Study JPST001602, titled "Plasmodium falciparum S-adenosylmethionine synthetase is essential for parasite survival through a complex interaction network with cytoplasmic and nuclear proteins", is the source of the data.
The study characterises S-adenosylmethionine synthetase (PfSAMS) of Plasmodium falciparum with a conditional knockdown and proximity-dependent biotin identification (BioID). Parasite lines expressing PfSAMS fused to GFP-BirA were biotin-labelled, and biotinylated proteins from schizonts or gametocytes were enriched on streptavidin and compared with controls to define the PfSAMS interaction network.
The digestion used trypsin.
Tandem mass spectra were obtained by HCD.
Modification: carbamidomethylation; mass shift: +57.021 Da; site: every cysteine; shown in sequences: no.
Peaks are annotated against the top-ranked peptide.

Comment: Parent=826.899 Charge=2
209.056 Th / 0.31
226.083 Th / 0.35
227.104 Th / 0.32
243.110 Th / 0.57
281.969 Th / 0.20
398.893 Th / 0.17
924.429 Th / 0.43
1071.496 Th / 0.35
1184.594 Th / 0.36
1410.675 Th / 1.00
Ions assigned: 924.429 = y7, 1071.496 = y8 +F, 1410.675 = y11 +PEL, 243.110 = b2 +NQ, 226.083 = b2-NH3, 227.104 = internal-PE
Match: NQPELFYDEQELK
Confidence: 90%
Competing matches: none
Mods: none
Formula: C74H109N17O26
Intensity explained: 74%
Backbone bonds with an ion: 3 of 12
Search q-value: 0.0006
Order taken from the database: N1-Q2, P3-L5, Y7-K13